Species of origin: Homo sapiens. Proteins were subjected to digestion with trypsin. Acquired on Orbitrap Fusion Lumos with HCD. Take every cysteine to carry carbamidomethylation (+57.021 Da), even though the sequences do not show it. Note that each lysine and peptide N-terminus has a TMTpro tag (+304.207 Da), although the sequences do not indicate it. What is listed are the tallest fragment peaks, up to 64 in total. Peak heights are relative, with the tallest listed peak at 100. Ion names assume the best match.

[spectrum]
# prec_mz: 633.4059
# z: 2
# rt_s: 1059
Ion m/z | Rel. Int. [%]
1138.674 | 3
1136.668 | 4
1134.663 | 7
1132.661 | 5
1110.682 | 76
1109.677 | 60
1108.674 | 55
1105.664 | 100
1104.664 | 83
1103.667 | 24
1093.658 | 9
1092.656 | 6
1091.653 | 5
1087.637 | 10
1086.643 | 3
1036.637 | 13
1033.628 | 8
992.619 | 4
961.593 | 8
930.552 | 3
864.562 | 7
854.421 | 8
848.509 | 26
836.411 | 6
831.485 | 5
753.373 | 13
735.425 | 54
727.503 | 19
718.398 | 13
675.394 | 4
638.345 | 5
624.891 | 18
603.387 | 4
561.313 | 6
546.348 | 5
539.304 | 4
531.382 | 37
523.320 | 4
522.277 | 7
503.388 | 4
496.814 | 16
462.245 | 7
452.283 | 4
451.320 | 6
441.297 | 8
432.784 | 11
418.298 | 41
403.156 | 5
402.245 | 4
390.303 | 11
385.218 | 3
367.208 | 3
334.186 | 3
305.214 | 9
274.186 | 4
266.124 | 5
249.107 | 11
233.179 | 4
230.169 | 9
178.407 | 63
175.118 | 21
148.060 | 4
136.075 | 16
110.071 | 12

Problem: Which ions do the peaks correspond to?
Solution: 175.12 y1, 274.19 y2, 402.25 y3, 539.30 y4, 735.43 y6, 848.51 y7, 418.30 b1, 531.38 b2, 727.50 b4, 864.56 b5, 432.78 b5²⁺, 992.62 b6, 496.81 b6²⁺, 546.35 b7²⁺, 385.22 y3-NH3, 522.28 y4-NH3, 718.40 y6-NH3, 831.49 y7-NH3, 390.30 a1, 503.39 a2, 624.89 precursor-NH3²⁺, 334.19 int. PVH, 462.25 int. PVHQ, 561.31 int. PVHQV, 110.07 immonium H, 305.21 whole tag

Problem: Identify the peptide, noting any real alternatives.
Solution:
  LIPVHQVR - very high, 99%

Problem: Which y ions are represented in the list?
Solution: y1, y2, y3, y4, y6 and y7.

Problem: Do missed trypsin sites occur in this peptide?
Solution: Zero missed sites.